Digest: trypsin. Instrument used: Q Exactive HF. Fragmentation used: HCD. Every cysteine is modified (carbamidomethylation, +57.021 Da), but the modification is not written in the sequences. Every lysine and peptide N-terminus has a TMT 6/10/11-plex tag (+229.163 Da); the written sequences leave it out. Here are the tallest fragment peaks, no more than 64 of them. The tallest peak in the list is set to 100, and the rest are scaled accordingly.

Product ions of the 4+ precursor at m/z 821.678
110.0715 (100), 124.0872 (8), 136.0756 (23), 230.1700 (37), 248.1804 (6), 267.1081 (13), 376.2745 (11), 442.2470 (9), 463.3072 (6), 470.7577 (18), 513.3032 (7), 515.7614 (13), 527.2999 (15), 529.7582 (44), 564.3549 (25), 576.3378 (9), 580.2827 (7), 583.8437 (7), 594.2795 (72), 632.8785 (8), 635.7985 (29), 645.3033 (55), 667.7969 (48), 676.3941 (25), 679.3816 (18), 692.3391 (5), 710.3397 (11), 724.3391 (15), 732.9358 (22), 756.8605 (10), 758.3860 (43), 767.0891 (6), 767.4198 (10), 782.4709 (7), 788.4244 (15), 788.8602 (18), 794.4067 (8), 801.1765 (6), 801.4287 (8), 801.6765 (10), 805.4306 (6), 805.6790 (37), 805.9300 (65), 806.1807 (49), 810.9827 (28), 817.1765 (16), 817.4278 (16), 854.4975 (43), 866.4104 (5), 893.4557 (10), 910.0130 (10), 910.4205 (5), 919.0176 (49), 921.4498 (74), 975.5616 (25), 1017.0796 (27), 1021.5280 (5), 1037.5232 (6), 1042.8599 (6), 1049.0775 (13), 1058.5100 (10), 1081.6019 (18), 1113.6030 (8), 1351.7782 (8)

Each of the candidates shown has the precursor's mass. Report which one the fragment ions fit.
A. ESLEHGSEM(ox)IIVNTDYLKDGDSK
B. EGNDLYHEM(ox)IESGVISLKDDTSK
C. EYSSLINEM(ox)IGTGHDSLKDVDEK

The answer is B, EGNDLYHEM(ox)IESGVISLKDDTSK.

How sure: 0.99
Peak labels: imm H (110.0715), b6 (921.4498), b8++ (594.2795), parent-CH4SO++++ M+1 (805.9300), b4 (645.3033), parent-CH4SO++++ M+2 (806.1807), y13++ (919.0176), b9++ (667.7969), b7++ (529.7582), b5 (758.3860), y12++ (854.4975), parent-CH4SO++++ (805.6790), whole tag (230.1700), y11++ (810.9827), y15-CH4SO++ (1017.0796), y14++ (975.5616), y3 (564.3549), y8++ (676.3941), imm Y (136.0756), y9++ (732.9358), y16-CH4SO++ (1081.6019), y4 (679.3816), b11++ (788.8602), parent-H2O++++ (817.1765), parent-NH3++++ (817.4278), b10++ (724.3391), y17+++ (788.4244), y15++ (1049.0775), internal HE (267.1081), y1 (376.2745), a6 (893.4557), y13-H2O++ (910.0130), b7 (1058.5100), y6++ (576.3378), y16++ (1113.6030), y5 (794.4067), y7++ (632.8785), y8 (1351.7782), y10++ (782.4709), y2 (463.3072), b14++ (910.4205)